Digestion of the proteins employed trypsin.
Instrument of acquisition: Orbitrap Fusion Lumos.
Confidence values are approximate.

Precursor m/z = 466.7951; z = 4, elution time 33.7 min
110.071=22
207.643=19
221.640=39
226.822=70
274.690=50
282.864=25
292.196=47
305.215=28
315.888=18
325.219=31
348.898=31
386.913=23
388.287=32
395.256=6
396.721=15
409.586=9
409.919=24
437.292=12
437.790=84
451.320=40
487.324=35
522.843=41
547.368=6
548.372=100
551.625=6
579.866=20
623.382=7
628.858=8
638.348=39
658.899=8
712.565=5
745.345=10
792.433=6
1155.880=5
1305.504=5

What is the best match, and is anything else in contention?
(tmtpro)-HK(tmtpro)VANSAPK(tmtpro)
Probability correct: 0.99

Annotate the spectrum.
immonium H at 110.071; b1²⁺ at 221.640; y2²⁺ at 274.690; b2³⁺ at 292.196; whole tag at 305.215; b3³⁺ at 325.219; b4³⁺ at 348.898; b5³⁺ at 386.913; b2²⁺ at 437.790; y1 at 451.320; b3²⁺ at 487.324; b4²⁺ at 522.843; y2 at 548.372; b5²⁺ at 579.866; b6²⁺ at 623.382; b7²⁺ at 658.899

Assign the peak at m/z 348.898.
The m/z 348.898 peak is b4³⁺, meaning the first 4 residues (HKVA), charge 3+.

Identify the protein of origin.
ABC-type Dipeptide transport protein, periplasmic (dppA, Q6MQU9), residues 276 to 284.

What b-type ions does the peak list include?
b1, b2, b3, b4, b5, b6 and b7.